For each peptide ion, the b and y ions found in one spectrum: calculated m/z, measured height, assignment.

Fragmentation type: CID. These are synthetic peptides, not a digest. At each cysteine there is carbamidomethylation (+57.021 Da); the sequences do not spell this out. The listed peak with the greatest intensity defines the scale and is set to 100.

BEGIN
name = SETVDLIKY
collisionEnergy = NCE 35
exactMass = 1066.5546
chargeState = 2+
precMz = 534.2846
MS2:
182.081 : 55.4 = y1; 217.082 : 30.3 = b2; 310.176 : 85.7 = y2; 318.130 : 10.7 = b3; 417.198 : 7.1 = b4; 423.260 : 16.1 = y3;
426.247 : 5.4 = y7^2+; 443.748 : 32.2 = b8^2+; 645.309 : 14.3 = b6; 651.371 : 26.8 = y5; 750.440 : 17.9 = y6; 758.393 : 100.0 = b7;
851.487 : 76.8 = y7; 886.488 : 91.1 = b8
END

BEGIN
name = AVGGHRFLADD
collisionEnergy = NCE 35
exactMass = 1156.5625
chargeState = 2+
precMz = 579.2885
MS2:
228.134 : 1.0 = b3; 249.072 : 4.0 = y2; 320.109 : 4.0 = y3; 363.196 : 3.0 = b7^2+; 419.738 : 15.0 = b8^2+; 422.215 : 4.0 = b5;
433.193 : 3.0 = y4; 437.214 : 7.0 = y7^2+; 455.256 : 24.0 = b9^2+; 465.725 : 6.0 = y8^2+; 494.236 : 38.0 = y9^2+; 512.770 : 100.0 = b10^2+;
543.770 : 9.0 = y10^2+; 725.384 : 6.0 = b7; 736.362 : 8.0 = y6; 838.468 : 15.0 = b8; 873.421 : 5.0 = y7; 909.505 : 6.0 = b9;
930.443 : 2.0 = y8; 987.464 : 22.0 = y9
END

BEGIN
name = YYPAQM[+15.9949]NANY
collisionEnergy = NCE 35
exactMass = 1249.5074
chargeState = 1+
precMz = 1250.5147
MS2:
623.282 : 1.0 = b5; 628.240 : 3.0 = y5; 756.298 : 5.0 = y6; 770.318 : 5.0 = b6; 884.361 : 2.0 = b7; 924.388 : 100.0 = y8;
955.398 : 7.0 = b8; 1069.441 : 8.0 = b9; 1087.451 : 2.0 = y9
END

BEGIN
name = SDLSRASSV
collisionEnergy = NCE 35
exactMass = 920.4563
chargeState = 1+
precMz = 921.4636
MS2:
559.283 : 6.0 = b5; 606.321 : 1.0 = y6; 630.321 : 1.0 = b6; 719.405 : 100.0 = y7; 804.385 : 3.0 = b8
END

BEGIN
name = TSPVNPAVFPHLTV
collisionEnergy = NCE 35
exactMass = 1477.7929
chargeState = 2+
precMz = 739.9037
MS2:
385.208 : 2.0 = b4; 469.277 : 5.0 = y4; 499.251 : 6.0 = b5; 547.803 : 3.0 = y10^2+; 566.330 : 13.0 = y5; 596.304 : 2.0 = b6;
630.840 : 1.0 = b12^2+; 645.864 : 100.0 = y12^2+; 667.341 : 3.0 = b7; 681.364 : 7.0 = b13^2+; 689.380 : 2.0 = y13^2+; 713.398 : 52.0 = y6;
766.409 : 25.0 = b8; 812.466 : 5.0 = y7; 883.504 : 2.0 = y8; 913.478 : 6.0 = b9; 980.556 : 40.0 = y9; 1094.599 : 13.0 = y10;
1193.668 : 1.0 = y11; 1290.720 : 3.0 = y12
END

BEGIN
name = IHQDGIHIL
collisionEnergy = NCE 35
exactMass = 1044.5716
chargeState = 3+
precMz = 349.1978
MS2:
132.102 : 14.3 = y1; 245.186 : 14.3 = y2; 248.168 : 42.8 = y4^2+; 251.150 : 28.6 = b2; 276.679 : 50.0 = y5^2+; 332.674 : 7.1 = b6^2+;
334.192 : 35.7 = y6^2+; 382.245 : 50.0 = y3; 398.222 : 14.3 = y7^2+; 401.204 : 57.1 = b7^2+; 457.746 : 100.0 = b8^2+; 466.751 : 35.7 = y8^2+;
494.236 : 7.1 = b4; 495.329 : 42.8 = y4; 551.257 : 14.3 = b5; 552.350 : 28.6 = y5
END

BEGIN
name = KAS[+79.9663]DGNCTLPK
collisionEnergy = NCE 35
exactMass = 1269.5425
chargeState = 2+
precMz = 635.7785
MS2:
200.139 : 17.0 = b2; 244.166 : 100.0 = y2; 270.097 : 2.0 = b5^2+; 309.668 : 1.0 = y5^2+; 357.250 : 14.0 = y3; 367.138 : 8.0 = b3;
407.133 : 1.0 = b7^2+; 457.657 : 1.0 = b8^2+; 458.297 : 19.0 = y4; 482.165 : 38.0 = b4; 514.199 : 5.0 = b9^2+; 536.212 : 5.0 = y9^2+;
539.186 : 41.0 = b5; 562.726 : 7.0 = b10^2+; 571.731 : 16.0 = y10^2+; 618.328 : 52.0 = y5; 653.229 : 4.0 = b6; 732.371 : 6.0 = y6;
789.392 : 91.0 = y7; 813.260 : 9.0 = b7; 904.419 : 50.0 = y8; 914.307 : 10.0 = b8; 1027.391 : 84.0 = b9; 1071.418 : 21.0 = y9;
1124.444 : 4.0 = b10; 1142.455 : 20.0 = y10
END

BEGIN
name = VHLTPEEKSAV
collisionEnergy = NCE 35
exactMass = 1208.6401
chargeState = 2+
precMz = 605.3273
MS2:
237.135 : 70.0 = b2; 276.155 : 2.0 = y3; 350.219 : 64.0 = b3; 380.198 : 14.0 = y7^2+; 404.250 : 6.0 = y4; 451.266 : 54.0 = b4;
467.753 : 7.0 = b8^2+; 511.269 : 13.0 = b9^2+; 533.293 : 23.0 = y5; 546.788 : 60.0 = b10^2+; 555.793 : 52.0 = y10^2+; 662.336 : 2.0 = y6;
677.362 : 12.0 = b6; 759.388 : 100.0 = y7; 806.404 : 19.0 = b7; 860.436 : 74.0 = y8; 934.499 : 17.0 = b8; 973.520 : 94.0 = y9;
1021.531 : 2.0 = b9; 1092.568 : 2.0 = b10
END

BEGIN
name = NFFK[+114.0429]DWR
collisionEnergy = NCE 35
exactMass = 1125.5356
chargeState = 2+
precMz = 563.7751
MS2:
175.119 : 4.0 = y1; 262.119 : 14.0 = b2; 361.198 : 100.0 = y2; 409.187 : 18.0 = b3; 433.219 : 27.0 = y5^2+; 476.225 : 23.0 = y3;
506.754 : 34.0 = y6^2+; 651.325 : 7.0 = b4; 718.363 : 31.0 = y4; 766.352 : 54.0 = b5; 865.432 : 66.0 = y5; 952.431 : 4.0 = b6
END